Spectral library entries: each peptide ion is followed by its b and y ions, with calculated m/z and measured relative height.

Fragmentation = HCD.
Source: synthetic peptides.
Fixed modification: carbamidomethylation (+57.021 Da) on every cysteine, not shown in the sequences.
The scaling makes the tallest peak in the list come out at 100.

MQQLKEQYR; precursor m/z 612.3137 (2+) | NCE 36
```text
175.119;33 <y_1+>
260.106;71 <b_2+>
338.182;6 <y_2+>
362.193;5 <y_5++>
388.165;36 <b_3+>
466.241;28 <y_3+>
595.283;73 <y_4+>
723.378;100 <y_5+>
836.462;91 <y_6+>
964.521;99 <y_7+>
1092.580;18 <y_8+>
```

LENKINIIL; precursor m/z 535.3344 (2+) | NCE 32
```text
132.102;15 <y_1+>
243.134;15 <b_2+>
245.186;18 <y_2+>
356.703;9 <b_6++>
357.177;2 <b_3+>
413.245;5 <b_7++>
485.272;10 <b_4+>
598.356;15 <b_5+>
712.399;70 <b_6+>
825.483;100 <b_7+>
827.535;6 <y_7+>
938.567;5 <b_8+>
956.578;2 <y_8+>
```

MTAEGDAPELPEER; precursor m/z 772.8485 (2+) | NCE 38
```text
175.119;34 <y_1+>
233.095;15 <b_2+>
304.162;20 <y_2+>
530.257;58 <y_4+>
643.341;35 <y_5+>
869.436;100 <y_7+>
940.473;60 <y_8+>
1055.500;14 <y_9+>
1112.522;32 <y_10+>
1241.564;15 <y_11+>
1312.602;9 <y_12+>
```

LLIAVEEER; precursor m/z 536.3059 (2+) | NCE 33
```text
175.119;8 <y_1+>
227.175;75 <b_2+>
304.162;11 <y_2+>
331.161;3 <y_5++>
340.259;11 <b_3+>
366.680;1 <y_6++>
411.297;4 <b_4+>
423.222;3 <y_7++>
433.204;9 <y_3+>
510.365;1 <b_5+>
562.247;25 <y_4+>
661.315;49 <y_5+>
732.352;100 <y_6+>
845.436;96 <y_7+>
958.520;8 <y_8+>
```

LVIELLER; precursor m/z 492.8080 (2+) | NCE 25
```text
175.119;2 <y_1+>
213.160;46 <b_2+>
265.668;1 <y_4++>
304.162;3 <y_2+>
326.244;5 <b_3+>
386.732;21 <y_6++>
417.246;8 <y_3+>
436.266;1 <y_7++>
455.286;4 <b_4+>
530.330;18 <y_4+>
568.370;2 <b_5+>
659.372;31 <y_5+>
681.455;1 <b_6+>
772.456;100 <y_6+>
810.497;1 <b_7+>
871.525;7 <y_7+>
```

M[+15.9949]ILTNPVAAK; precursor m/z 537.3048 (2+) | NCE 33
```text
147.113;17 <y_1+>
218.150;17 <y_2+>
261.127;49 <b_2+>
289.187;33 <y_3+>
374.211;36 <b_3+>
388.255;3 <y_4+>
407.245;1 <y_8++>
475.258;2 <b_4+>
485.308;74 <y_5+>
589.301;5 <b_5+>
599.351;27 <y_6+>
686.354;1 <b_6+>
700.399;73 <y_7+>
813.483;100 <y_8+>
926.567;9 <y_9+>
```

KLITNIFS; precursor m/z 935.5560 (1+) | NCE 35
```text
242.186;33 <b_2+>
253.118;15 <y_2+>
355.270;100 <b_3+>
366.202;4 <y_3+>
456.318;49 <b_4+>
570.361;58 <b_5+>
683.445;84 <b_6+>
830.513;26 <b_7+>
```

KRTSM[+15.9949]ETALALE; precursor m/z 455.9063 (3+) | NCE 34
```text
148.060;100 <y_1+>
261.145;21 <y_2+>
285.203;1 <b_2+>
310.663;1 <b_5++>
332.182;1 <y_3+>
375.184;3 <b_6++>
425.708;8 <b_7++>
461.227;49 <b_8++>
517.769;29 <b_9++>
553.287;12 <b_10++>
609.829;1 <b_11++>
620.318;3 <b_5+>
749.361;3 <b_6+>
850.409;2 <b_7+>
921.446;13 <b_8+>
1034.530;3 <b_9+>
1105.567;6 <b_10+>
```